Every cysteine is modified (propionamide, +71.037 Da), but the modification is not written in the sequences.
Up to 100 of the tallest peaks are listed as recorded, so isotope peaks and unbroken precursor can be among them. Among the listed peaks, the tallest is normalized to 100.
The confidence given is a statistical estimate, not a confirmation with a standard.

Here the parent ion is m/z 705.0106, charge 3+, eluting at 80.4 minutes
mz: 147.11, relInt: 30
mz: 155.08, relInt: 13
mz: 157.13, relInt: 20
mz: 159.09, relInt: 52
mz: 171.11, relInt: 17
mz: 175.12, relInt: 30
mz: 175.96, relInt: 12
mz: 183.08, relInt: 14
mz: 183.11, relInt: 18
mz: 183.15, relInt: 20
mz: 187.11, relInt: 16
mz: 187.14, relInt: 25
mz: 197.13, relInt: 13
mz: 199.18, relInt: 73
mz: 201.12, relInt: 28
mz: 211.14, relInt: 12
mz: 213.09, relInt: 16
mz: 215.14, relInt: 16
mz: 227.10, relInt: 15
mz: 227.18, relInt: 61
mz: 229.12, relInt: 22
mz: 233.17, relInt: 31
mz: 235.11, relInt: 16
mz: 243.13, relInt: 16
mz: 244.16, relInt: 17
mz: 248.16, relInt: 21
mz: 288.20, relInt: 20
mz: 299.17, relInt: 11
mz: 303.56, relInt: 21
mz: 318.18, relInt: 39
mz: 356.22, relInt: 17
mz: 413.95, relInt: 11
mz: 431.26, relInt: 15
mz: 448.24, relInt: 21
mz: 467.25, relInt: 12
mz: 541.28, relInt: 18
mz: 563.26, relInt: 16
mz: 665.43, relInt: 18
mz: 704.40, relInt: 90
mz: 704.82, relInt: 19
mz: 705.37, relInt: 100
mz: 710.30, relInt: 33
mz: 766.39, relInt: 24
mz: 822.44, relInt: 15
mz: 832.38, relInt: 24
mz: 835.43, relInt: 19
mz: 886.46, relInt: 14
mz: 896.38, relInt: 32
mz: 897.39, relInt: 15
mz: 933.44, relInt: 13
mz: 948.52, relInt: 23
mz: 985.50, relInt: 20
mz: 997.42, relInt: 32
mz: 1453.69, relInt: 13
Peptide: AVFIQTLDDLTWM(+15.99)DAETK
Match probability: 0.99
Could also be: none in contention
Molecular formula: C94H145N21O32S
Cleavages seen: 10 of 17
Organism: Bos taurus
Neutral mass: 2112.010 Da
Peak labels:
imm. W	159.09
b3	318.18
y6	710.30
y7	896.38
y8	997.42
y1	147.11
y7-64	832.38
y2	248.16
y4	448.24
b9-18	985.50
b2	171.11
y5	563.26
y7 iso1	897.39
b4	431.26
y8-64	933.44

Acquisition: Sample origin: Bos taurus. Conditions of this sample: strain: German Holstein; material: kidney cortex and medulla; medium: total mixed ration, 15% crude protein. Proteins were digested with trypsin. Acquisition was done on Q Exactive HF.